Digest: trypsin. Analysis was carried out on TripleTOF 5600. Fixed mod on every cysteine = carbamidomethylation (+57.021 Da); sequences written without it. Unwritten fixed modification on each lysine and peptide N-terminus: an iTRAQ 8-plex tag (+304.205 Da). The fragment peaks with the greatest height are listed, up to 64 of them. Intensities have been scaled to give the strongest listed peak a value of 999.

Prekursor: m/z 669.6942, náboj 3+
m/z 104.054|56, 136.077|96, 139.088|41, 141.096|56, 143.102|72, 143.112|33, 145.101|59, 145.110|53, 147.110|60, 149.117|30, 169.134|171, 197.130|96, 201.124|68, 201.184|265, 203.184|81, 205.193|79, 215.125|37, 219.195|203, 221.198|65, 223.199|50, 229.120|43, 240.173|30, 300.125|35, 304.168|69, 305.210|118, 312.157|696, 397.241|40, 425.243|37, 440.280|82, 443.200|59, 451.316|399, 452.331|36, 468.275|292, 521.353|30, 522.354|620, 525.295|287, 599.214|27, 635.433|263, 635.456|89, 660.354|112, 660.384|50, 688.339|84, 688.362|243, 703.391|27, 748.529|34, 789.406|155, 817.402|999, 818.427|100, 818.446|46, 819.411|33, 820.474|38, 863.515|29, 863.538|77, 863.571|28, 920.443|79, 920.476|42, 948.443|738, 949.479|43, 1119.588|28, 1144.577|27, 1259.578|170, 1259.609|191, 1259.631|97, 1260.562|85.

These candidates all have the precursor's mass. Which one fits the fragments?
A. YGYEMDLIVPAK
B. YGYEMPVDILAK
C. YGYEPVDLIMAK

Answer: B, YGYEMPVDILAK.

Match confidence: 0.99
Peak assignments:
immonium M: 104.054
immonium Y: 136.077
int. PV-CO: 169.134
int. PV: 197.130
int. DI-CO: 201.124
int. DI: 229.120
whole tag: 305.210
int. PVD: 312.157
a1: 440.280
y1: 451.316
b1: 468.275
y2: 522.354
b2: 525.295
y3: 635.433
a3: 660.354
y9++: 660.384
b3: 688.362
y4: 748.529
a4: 789.406
b4: 817.402
y5: 863.538
a5: 920.443
b5: 948.443
b7: 1144.577
b8: 1259.578